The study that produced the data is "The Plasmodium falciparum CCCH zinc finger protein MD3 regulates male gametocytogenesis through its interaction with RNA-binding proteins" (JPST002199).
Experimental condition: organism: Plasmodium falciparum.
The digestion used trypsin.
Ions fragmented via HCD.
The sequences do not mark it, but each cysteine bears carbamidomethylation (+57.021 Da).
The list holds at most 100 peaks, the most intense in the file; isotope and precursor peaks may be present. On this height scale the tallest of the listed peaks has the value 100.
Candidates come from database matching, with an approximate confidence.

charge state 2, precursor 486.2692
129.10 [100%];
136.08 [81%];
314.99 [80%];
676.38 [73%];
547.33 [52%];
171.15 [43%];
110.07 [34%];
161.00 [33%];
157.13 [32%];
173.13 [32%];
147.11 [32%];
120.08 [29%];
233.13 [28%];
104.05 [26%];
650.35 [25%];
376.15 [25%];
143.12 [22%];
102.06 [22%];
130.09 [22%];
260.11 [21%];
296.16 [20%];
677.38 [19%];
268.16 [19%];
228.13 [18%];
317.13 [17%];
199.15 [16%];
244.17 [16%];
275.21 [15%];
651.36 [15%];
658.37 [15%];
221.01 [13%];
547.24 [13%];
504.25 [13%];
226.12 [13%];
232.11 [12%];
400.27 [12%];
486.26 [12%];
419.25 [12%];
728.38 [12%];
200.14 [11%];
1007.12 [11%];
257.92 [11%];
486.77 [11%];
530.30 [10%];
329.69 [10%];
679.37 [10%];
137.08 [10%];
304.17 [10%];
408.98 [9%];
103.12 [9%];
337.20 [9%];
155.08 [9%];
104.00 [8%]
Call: [Gln->pyro-Glu]-QAIEFRPK (99%)
Intensity explained: 38%
Cleavages seen: 5 of 7
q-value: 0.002
Neutral mass: 970.524 Da
Explained peaks:
ion	m/z
immonium E	102.06
immonium F	120.08
y1-H2O	129.10
y1-NH3	130.09
y1	147.11
a2	155.08
y2	244.17
a3	268.16
b3	296.16
y5-H2O 2+	329.69
y3	400.27
y4	547.33
y5-H2O	658.37
y5	676.38
y5 iso1	677.38
b6	728.38